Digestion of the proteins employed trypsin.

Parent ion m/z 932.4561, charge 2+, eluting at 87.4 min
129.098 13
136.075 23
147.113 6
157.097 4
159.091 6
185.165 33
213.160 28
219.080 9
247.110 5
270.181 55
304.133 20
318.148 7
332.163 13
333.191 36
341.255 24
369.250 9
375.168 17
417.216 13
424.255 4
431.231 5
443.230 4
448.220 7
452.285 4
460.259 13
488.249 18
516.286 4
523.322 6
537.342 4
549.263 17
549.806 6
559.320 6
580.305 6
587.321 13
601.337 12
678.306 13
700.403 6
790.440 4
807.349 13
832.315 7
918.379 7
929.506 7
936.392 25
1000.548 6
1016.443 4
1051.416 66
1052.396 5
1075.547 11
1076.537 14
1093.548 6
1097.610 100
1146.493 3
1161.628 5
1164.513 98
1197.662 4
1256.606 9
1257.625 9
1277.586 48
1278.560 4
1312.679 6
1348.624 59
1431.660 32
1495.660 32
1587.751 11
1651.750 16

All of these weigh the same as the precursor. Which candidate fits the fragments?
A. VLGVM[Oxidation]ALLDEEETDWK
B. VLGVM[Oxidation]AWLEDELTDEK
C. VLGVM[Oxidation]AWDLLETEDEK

Candidate A: VLGVM[Oxidation]ALLDEEETDWK. Count the b and y ions that match: 19 for A, 10 for B and 10 for C.

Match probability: 0.99
Assigned peaks: 147.113 y1, 333.191 y2, 448.220 y3, 549.263 y4, 678.306 y5, 807.349 y6, 936.392 y7, 1051.416 y8, 1164.513 y9, 1277.586 y10, 1348.624 y11, 1495.660 y12, 1651.750 y14, 213.160 b2, 270.181 b3, 369.250 b4, 516.286 b5, 587.321 b6, 700.403 b7, 918.379 y7-H2O, 1146.493 y9-H2O, 1431.660 y12-CH4SO, 1587.751 y14-CH4SO, 452.285 b5-CH4SO, 523.322 b6-CH4SO, 185.165 a2, 341.255 a4, 157.097 internal-GV, 219.080 internal-M[Oxidation]A, 247.110 internal-VM[Oxidation], 304.133 internal-GVM[Oxidation], 318.148 internal-VM[Oxidation]A, 332.163 internal-M[Oxidation]AL, 375.168 internal-GVM[Oxidation]A, 417.216 internal-LGVM[Oxidation], 431.231 internal-VM[Oxidation]AL, 159.091 immonium W